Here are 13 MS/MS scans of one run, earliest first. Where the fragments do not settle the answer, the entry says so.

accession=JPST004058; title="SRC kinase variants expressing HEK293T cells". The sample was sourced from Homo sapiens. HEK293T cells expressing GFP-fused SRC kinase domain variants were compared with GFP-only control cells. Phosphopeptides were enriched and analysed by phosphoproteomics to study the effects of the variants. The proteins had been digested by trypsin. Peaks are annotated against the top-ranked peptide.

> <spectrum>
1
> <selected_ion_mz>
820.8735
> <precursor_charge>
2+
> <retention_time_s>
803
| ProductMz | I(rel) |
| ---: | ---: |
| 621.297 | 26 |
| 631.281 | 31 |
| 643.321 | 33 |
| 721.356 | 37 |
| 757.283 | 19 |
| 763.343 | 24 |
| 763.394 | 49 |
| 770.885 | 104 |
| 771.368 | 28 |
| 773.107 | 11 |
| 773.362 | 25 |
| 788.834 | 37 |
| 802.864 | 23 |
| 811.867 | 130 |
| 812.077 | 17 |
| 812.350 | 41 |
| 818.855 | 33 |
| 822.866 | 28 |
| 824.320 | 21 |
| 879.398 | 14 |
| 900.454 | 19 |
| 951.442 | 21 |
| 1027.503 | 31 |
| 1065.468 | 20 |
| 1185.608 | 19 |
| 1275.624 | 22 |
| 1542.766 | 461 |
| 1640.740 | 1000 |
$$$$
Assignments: 621.297: y(6), 643.321: b(6), 900.454: y(9)-H3PO4, 811.867: precursor-H2O++, 812.350: precursor-NH3++, 1640.740: precursor
Best hit: EAASQRPLS[Phospho]SSASNR (confidence 0.35); or EAASQRPLSSS[Phospho]ASNR (confidence 0.10); or EAASQRPLSSSAS[Phospho]NR (confidence 0.10)
Positional isomers that this scan does not fully resolve.

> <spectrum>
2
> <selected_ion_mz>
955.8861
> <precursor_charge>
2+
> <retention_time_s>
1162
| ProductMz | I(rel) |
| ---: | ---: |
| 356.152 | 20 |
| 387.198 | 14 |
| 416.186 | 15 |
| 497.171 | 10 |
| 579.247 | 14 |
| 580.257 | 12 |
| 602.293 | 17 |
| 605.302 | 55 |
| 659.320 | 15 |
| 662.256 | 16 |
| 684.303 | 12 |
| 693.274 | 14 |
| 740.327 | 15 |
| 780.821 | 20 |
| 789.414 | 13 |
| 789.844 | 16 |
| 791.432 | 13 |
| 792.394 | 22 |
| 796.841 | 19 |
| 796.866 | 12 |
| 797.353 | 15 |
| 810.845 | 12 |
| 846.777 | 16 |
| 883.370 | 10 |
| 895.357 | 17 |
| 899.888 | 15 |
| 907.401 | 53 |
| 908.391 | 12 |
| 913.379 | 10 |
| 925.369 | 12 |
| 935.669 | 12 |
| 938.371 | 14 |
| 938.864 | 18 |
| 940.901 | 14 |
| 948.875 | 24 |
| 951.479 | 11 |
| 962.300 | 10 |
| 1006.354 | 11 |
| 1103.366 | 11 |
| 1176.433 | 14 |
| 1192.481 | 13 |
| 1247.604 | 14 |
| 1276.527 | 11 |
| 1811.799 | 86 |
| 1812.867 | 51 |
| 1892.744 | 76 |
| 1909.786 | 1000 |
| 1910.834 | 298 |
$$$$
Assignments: 605.302: y(5), 1247.604: y(12), 497.171: b(4), 962.300: b(8), 780.821: y(14)-NH3++
Best hit: MSDYS[Phospho]PNSTGSVQNTSR (confidence 0.80)

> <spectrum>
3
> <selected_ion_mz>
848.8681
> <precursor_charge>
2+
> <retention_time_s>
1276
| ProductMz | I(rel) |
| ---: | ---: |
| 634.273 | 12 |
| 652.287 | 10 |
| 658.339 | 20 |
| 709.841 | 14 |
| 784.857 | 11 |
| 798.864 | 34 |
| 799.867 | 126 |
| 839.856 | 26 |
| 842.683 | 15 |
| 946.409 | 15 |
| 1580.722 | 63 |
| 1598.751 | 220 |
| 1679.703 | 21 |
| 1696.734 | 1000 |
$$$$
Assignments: 799.867: precursor-H3PO4++, 839.856: precursor-H2O++, 1696.734: precursor
Best hit: DYS[Phospho]PSRNPPEVEAR (confidence 0.25); or DYSPS[Phospho]RNPPEVEAR (confidence 0.20); or DY[Phospho]SPSRNPPEVEAR (confidence 0.10)
Positional isomers that this scan does not fully resolve.

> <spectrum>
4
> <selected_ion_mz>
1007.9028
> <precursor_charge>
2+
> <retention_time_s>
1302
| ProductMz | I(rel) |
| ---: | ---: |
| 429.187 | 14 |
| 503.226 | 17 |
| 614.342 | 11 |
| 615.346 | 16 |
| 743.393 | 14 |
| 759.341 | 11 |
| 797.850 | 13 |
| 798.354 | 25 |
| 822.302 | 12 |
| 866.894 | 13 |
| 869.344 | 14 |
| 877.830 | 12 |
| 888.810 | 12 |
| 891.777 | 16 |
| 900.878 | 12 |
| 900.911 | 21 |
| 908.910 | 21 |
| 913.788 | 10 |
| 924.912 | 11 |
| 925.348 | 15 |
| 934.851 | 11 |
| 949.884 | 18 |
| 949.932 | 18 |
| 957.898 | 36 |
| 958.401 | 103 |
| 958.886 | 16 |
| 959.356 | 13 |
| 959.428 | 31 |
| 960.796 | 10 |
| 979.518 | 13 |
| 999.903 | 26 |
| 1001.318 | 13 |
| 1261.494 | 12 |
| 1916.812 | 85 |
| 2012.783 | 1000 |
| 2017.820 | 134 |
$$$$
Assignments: 614.342: y(5), 743.393: y(6), 877.830: y(14)++, 503.226: b(4), 869.344: y(14)-NH3++
Best hit: YPQNS[Phospho]DDEENEPQIEK (confidence 0.90)

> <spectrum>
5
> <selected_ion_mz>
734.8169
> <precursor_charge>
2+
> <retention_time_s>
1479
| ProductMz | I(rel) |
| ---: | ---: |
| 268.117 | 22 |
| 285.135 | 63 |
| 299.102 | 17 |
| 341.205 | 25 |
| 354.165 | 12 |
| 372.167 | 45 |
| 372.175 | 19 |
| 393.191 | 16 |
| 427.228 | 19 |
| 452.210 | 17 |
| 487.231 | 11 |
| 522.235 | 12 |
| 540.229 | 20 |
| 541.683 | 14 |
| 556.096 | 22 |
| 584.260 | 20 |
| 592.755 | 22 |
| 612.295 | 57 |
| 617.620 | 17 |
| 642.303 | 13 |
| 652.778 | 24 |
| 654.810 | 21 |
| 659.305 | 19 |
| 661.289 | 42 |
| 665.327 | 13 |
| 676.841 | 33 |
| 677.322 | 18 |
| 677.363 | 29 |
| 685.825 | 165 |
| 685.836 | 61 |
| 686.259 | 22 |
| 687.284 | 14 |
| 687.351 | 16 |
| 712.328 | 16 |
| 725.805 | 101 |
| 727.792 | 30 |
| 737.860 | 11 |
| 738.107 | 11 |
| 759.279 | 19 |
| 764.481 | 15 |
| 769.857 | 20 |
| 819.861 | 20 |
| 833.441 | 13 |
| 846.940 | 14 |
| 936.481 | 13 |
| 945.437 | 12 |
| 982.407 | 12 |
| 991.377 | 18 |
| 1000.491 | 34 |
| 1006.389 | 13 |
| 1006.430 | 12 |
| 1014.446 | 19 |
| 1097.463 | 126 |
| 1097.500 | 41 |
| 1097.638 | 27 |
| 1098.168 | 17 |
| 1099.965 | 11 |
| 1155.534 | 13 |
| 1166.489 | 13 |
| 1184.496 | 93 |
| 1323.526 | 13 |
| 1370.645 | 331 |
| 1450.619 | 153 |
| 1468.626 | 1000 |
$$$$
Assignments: 1097.463: y(9), 1184.496: y(10), 592.755: y(10)++, 661.289: y(11)++, 285.135: b(2), 372.167: b(3), 427.228: y(4)-H3PO4, 982.407: y(8)-H2O, 540.229: y(9)-H2O++, 1166.489: y(10)-H2O, 612.295: y(11)-H3PO4++, 652.778: y(11)-NH3++, 685.825: precursor-H3PO4++, 725.805: precursor-H2O++, 1468.626: precursor
Best hit: FHSPSTTWS[Phospho]PNK (confidence 0.55); or FHSPS[Phospho]TTWSPNK (confidence 0.15); or FHSPST[Phospho]TWSPNK (confidence 0.10); or FHSPSTT[Phospho]WSPNK (confidence 0.05)
Positional isomers that this scan does not fully resolve.

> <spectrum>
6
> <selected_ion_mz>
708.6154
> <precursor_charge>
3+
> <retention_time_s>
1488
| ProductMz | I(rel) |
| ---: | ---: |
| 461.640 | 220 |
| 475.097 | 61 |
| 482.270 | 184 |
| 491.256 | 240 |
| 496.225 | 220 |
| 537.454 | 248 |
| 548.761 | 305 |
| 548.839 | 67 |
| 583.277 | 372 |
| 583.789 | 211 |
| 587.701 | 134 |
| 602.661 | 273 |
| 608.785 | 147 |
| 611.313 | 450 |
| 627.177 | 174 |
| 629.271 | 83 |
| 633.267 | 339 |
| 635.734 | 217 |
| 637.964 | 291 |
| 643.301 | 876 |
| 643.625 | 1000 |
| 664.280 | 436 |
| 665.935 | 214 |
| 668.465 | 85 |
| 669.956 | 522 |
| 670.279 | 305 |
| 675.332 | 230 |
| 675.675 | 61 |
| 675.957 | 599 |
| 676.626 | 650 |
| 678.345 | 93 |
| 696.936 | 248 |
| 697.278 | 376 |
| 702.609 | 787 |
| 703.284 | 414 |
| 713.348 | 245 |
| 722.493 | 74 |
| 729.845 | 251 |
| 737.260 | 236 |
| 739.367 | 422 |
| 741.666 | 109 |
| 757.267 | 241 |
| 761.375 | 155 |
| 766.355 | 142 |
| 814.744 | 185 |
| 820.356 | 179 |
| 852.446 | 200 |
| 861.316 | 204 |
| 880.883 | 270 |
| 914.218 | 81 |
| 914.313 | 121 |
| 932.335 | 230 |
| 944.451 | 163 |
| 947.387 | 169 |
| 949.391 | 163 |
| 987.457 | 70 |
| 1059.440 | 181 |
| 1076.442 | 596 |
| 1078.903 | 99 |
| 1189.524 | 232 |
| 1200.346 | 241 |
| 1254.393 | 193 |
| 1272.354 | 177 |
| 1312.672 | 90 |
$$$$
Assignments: 482.270: y(4), 611.313: y(5), 739.367: y(6), 852.446: y(7), 491.256: y(8)++, 548.761: y(9)++, 861.316: b(7), 757.267: b(12)++, 583.277: y(10)-H3PO4++, 1254.393: b(10)-H2O, 587.701: b(10)-H3PO4++, 932.335: b(15)-NH3++, 675.957: precursor-H3PO4+++, 702.609: precursor-H2O+++
Best hit: EHGQES[Phospho]LS[Phospho]DELQETHPK (confidence 0.90)

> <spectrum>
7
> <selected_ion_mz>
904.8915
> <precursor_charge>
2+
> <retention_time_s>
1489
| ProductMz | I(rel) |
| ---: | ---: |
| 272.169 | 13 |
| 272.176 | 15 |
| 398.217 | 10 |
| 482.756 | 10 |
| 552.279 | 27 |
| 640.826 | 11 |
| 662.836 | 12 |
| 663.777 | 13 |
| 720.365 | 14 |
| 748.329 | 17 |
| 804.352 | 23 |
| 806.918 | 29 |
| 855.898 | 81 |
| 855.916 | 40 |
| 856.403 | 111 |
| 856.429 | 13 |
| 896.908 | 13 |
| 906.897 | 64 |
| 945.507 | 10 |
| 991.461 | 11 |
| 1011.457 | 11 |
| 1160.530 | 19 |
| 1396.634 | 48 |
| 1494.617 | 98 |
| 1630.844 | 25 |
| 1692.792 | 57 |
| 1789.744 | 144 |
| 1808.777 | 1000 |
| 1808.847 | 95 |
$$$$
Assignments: 272.169: y(2), 663.777: y(11)++, 1494.617: y(13), 804.352: y(14)++, 482.756: y(9)-H3PO4++, 1396.634: y(13)-H3PO4, 552.279: b(6)-H3PO4, 720.365: b(8)-H3PO4, 855.898: precursor-H3PO4++, 1808.777: precursor, 856.403: precursor-H3PO4++ M+1
Best hit: NSLPAS[Phospho]PAHQLSSS[Phospho]PR (confidence 0.55); or NSLPAS[Phospho]PAHQLS[Phospho]SSPR (confidence 0.15); or NSLPAS[Phospho]PAHQLSS[Phospho]SPR (confidence 0.15)
Positional isomers that this scan does not fully resolve.

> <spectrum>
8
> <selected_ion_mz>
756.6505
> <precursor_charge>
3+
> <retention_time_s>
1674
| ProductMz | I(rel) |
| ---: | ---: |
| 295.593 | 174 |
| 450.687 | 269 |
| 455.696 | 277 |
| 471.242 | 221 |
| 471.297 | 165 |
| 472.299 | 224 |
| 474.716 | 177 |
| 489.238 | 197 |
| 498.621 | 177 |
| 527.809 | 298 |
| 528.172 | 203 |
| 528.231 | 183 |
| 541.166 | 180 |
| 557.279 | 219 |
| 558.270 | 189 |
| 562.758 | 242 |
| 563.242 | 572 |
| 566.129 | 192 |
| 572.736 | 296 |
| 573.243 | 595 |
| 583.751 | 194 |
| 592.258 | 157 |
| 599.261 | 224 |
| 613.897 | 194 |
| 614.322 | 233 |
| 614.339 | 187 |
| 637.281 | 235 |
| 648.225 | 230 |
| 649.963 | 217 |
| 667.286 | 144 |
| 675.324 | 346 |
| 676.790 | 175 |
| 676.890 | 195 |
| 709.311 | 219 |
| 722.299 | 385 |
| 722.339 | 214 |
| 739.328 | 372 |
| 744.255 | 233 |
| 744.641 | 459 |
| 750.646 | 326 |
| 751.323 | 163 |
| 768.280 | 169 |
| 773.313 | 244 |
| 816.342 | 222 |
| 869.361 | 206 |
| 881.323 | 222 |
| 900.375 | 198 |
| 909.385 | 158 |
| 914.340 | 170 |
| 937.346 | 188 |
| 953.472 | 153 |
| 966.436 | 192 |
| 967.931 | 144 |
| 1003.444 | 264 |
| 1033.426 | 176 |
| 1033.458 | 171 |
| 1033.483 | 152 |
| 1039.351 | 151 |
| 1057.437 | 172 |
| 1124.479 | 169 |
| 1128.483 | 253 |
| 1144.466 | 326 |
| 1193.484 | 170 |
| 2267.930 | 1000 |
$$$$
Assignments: 471.297: y(5), 739.328: y(7), 1057.437: y(10), 1144.466: y(11), 572.736: y(11)++, 773.313: y(15)++, 909.385: b(8), 1124.479: b(11), 722.299: y(7)-NH3, 599.261: y(12)-H2O++, 1193.484: b(12)-H2O, 557.279: b(12)-H3PO4++, 676.790: b(14)-NH3++, 750.646: precursor-H2O+++, 2267.930: precursor
Best hit: KSSS[Phospho]GPVWSGASSAC[Carbamidomethyl]TS[Phospho]PAVGK (confidence 0.25); or KSS[Phospho]SGPVWSGASSAC[Carbamidomethyl]TS[Phospho]PAVGK (confidence 0.15); or KS[Phospho]SSGPVWSGASSAC[Carbamidomethyl]TS[Phospho]PAVGK (confidence 0.15); or KSSS[Phospho]GPVWSGASSAC[Carbamidomethyl]T[Phospho]SPAVGK (confidence 0.10)
Positional isomers that this scan does not fully resolve.

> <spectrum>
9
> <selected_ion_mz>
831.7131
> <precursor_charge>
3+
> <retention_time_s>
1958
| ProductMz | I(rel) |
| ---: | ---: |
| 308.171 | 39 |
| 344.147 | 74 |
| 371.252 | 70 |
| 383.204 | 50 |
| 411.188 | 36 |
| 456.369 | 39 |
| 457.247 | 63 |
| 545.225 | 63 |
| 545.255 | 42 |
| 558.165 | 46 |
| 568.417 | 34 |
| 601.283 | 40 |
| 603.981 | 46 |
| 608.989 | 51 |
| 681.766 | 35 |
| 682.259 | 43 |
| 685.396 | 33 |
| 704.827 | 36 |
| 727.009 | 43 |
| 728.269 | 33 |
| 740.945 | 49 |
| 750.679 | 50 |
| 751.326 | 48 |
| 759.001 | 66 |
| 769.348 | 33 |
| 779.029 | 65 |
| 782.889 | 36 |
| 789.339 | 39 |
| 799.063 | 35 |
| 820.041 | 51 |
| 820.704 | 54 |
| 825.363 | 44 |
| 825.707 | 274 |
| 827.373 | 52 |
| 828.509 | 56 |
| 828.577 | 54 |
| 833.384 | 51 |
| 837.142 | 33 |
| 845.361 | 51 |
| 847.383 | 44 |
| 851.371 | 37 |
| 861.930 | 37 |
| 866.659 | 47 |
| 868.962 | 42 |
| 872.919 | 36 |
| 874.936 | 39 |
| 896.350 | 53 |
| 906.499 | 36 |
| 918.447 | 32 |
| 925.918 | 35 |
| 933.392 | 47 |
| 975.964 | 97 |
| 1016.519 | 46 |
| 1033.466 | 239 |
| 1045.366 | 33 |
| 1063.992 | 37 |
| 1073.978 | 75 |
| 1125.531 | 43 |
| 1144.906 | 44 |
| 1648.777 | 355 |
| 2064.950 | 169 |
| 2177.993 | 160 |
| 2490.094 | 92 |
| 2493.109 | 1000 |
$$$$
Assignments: 601.283: y(11)++, 1648.777: y(16), 2064.950: y(20), 2177.993: y(21), 845.361: b(8), 868.962: y(18)-H3PO4++, 411.188: b(4)-H2O, 728.269: b(7)-H2O, 925.918: b(19)-H3PO4++, 799.063: precursor-H3PO4+++, 825.707: precursor-H2O+++, 308.171: int VHA, 344.147: int LDD
Best hit: EDALDDSVSSSSVHAS[Phospho]PLASSPVR (confidence 0.50); or EDALDDSVSSSSVHASPLASS[Phospho]PVR (confidence 0.30); or EDALDDSVSSSSVHASPLAS[Phospho]SPVR (confidence 0.10)
Positional isomers that this scan does not fully resolve.

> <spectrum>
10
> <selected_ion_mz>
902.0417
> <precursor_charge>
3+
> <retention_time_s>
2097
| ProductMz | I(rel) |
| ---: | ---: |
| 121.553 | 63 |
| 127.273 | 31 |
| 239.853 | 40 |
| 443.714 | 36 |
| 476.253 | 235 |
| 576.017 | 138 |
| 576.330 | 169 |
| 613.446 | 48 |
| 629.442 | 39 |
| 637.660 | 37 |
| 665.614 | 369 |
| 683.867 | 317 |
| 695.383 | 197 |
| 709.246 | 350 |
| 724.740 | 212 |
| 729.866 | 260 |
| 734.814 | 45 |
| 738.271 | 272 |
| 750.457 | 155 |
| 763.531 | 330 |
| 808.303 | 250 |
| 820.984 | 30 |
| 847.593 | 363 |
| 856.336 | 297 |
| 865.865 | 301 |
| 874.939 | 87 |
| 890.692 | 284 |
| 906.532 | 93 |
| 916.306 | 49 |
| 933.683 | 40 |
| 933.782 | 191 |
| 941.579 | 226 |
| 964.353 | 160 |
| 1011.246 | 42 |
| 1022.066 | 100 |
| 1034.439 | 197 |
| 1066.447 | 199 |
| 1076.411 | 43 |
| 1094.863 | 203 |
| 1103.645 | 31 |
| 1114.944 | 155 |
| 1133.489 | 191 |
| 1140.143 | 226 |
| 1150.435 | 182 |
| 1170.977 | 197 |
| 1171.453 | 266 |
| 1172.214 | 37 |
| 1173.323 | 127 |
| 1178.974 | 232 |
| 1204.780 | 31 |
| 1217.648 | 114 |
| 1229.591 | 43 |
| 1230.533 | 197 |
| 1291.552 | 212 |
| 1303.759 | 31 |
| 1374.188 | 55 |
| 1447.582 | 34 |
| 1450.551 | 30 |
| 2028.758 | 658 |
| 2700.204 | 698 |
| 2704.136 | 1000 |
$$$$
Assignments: 964.353: y(15)++, 2028.758: y(16), 1114.944: y(18)++, 1178.974: y(19)++, 476.253: b(4), 443.714: y(7)-H3PO4++, 2704.136: precursor
Best hit: AYLQSITPQGYS[Phospho]DSEERES[Phospho]MPR (confidence 0.20); or AYLQSITPQGY[Phospho]SDSEERES[Phospho]MPR (confidence 0.15); or AYLQSITPQGYSDS[Phospho]EERES[Phospho]MPR (confidence 0.10)
Positional isomers that this scan does not fully resolve.

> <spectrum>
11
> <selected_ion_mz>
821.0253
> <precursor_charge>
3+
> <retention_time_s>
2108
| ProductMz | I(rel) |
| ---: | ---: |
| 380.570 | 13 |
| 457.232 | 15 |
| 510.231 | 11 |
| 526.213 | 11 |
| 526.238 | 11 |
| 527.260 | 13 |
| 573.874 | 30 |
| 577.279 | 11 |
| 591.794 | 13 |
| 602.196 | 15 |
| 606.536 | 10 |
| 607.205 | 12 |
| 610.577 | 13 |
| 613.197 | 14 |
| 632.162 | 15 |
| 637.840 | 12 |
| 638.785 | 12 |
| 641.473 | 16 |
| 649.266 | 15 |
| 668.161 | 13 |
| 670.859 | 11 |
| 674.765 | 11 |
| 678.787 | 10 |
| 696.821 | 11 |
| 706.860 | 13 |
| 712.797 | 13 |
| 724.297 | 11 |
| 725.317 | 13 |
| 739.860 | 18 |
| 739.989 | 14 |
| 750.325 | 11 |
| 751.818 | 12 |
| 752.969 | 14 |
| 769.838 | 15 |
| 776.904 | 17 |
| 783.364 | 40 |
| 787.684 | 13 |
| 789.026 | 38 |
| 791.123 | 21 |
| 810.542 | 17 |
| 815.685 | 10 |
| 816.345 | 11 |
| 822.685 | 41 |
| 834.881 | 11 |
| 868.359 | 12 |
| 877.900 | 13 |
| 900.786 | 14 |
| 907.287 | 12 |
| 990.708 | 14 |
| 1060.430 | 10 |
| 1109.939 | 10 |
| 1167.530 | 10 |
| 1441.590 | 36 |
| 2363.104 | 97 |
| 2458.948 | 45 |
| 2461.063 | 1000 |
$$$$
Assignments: 696.821: y(12)++, 868.359: b(8), 649.266: b(12)++, 1441.590: b(14), 877.900: b(17)++, 526.213: b(10)-H2O++, 712.797: b(14)-NH3++, 2461.063: precursor
Best hit: RS[Phospho]SAGSLESNVEGSIISS[Phospho]PHMR (confidence 0.20); or RSS[Phospho]AGSLESNVEGSIISS[Phospho]PHMR (confidence 0.15); or RSSAGS[Phospho]LESNVEGSIISS[Phospho]PHMR (confidence 0.15)
Positional isomers that this scan does not fully resolve.

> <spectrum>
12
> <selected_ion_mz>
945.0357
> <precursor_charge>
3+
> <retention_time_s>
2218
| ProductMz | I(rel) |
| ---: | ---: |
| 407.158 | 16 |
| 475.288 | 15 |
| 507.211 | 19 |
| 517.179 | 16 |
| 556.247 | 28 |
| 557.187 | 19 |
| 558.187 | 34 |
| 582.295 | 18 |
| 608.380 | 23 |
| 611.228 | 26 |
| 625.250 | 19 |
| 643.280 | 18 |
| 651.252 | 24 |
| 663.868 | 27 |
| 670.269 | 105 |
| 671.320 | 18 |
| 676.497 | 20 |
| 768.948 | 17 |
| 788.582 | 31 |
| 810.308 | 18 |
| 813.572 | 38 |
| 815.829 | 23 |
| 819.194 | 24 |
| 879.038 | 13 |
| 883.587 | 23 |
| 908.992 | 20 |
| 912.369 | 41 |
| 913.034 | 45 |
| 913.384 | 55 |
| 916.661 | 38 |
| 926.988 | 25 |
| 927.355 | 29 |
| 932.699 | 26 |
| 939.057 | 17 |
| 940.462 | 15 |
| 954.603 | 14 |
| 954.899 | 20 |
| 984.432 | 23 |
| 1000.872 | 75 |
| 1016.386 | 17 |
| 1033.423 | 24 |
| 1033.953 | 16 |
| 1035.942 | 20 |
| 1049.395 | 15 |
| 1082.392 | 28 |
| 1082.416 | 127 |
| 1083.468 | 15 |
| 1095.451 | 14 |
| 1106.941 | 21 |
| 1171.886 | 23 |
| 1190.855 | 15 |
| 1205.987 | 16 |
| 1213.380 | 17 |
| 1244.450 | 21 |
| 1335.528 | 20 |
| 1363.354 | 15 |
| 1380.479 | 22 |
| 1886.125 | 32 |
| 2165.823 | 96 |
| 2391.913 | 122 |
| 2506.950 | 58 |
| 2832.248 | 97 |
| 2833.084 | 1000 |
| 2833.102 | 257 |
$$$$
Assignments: 475.288: y(4), 927.355: y(15)++, 1000.872: y(16)++, 1082.416: y(17)++, 2391.913: y(19), 2506.950: y(20), 1335.528: y(21)++, 557.187: b(4), 670.269: b(5), 1095.451: b(8), 1033.423: y(17)-H3PO4++, 912.369: precursor-H3PO4+++, 2833.084: precursor, 507.211: int YDDI
Best hit: YYDDIYFDS[Phospho]DS[Phospho]EDEDRAVQVTK (confidence 0.70); or YYDDIYFDS[Phospho]DSEDEDRAVQVT[Phospho]K (confidence 0.10); or YYDDIYFDSDS[Phospho]EDEDRAVQVT[Phospho]K (confidence 0.05)
Positional isomers that this scan does not fully resolve.

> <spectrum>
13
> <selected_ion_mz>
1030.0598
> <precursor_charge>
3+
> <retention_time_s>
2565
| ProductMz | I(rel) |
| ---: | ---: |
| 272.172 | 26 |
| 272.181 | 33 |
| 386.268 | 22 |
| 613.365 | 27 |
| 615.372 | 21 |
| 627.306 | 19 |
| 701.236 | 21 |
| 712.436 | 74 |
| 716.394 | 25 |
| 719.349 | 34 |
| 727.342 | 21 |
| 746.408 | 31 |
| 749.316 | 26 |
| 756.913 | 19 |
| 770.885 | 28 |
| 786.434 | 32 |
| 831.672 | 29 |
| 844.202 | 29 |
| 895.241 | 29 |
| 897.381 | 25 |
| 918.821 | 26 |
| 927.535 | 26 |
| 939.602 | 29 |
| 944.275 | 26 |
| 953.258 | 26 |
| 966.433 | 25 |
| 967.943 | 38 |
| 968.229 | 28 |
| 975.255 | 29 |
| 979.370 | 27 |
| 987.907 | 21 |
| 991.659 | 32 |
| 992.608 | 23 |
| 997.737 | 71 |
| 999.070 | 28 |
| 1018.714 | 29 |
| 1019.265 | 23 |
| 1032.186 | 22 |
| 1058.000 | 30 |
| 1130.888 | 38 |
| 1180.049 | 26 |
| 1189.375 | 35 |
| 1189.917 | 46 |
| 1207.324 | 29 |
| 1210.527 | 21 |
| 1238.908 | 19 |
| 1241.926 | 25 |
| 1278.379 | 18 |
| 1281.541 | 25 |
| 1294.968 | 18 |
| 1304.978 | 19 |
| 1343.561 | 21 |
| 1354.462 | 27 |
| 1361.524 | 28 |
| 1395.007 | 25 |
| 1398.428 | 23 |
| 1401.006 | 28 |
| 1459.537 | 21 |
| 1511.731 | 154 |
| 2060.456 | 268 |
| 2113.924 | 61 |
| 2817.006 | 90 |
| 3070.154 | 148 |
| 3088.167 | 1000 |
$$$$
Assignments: 272.172: y(2), 613.365: y(5), 712.436: y(6), 1511.731: y(14), 2113.924: y(20), 975.255: b(8), 2817.006: b(26), 1343.561: y(26)-H3PO4++, 3088.167: precursor
Best hit: HS[Phospho]TS[Phospho]GTDEGEDGDEPDDGSNDVVDLLPR (confidence 0.30); or HS[Phospho]TSGT[Phospho]DEGEDGDEPDDGSNDVVDLLPR (confidence 0.20); or HS[Phospho]T[Phospho]SGTDEGEDGDEPDDGSNDVVDLLPR (confidence 0.15); or HSTS[Phospho]GT[Phospho]DEGEDGDEPDDGSNDVVDLLPR (confidence 0.10)
Positional isomers that this scan does not fully resolve.